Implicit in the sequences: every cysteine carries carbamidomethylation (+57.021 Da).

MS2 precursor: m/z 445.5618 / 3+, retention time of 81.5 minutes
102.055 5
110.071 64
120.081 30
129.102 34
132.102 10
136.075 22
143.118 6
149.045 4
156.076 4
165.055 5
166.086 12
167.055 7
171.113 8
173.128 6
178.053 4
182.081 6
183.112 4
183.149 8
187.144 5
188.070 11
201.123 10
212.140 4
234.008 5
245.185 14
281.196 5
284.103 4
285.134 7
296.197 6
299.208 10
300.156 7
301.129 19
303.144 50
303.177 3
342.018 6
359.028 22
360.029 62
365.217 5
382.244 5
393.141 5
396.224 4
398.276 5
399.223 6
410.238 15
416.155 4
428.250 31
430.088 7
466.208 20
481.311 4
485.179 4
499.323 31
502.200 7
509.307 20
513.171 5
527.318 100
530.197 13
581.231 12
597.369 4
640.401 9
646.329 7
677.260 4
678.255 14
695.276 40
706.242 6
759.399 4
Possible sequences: {"KGLEVINDYHF": 0.99}
Chemical formula: C62H91N15O18
Error: -2.3 ppm
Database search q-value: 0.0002
Observed mass: 1333.664 Da
Order taken from the database: K1-L3
Fragment ions:
y1+ 166.09
y2+ 303.14
y3+ 466.21
y4+ 581.23
y5+ 695.28
b3+ 299.21
b4+ 428.25
b5+ 527.32
b6+ 640.40
y2-H2O+ 285.13
y5-H2O+ 677.26
y5-NH3+ 678.26
b3-H2O+ 281.20
b4-H2O+ 410.24
b5-H2O+ 509.31
a5+ 499.32
internal GL-CO 143.12
internal GL 171.11
internal GLE 300.16
internal YH 301.13
internal NDY 393.14
internal GLEV 399.22
internal DYH 416.16
internal NDYH 530.20
imm E 102.06
imm H 110.07
imm F 120.08
imm Y 136.08

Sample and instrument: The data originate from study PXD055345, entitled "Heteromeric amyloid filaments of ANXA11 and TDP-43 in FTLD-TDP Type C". Origin (species): Homo sapiens. Recorded for this sample: material: prefrontal cortex, sarkosyl-insoluble filament extract; clinical group: FTLD-TDP type C; extract: sarkosyl-insoluble, chymotrypsin digest; fraction: 4. Digestion enzyme: chymotrypsin. Instrument: Q Exactive Plus (fragmentation by HCD).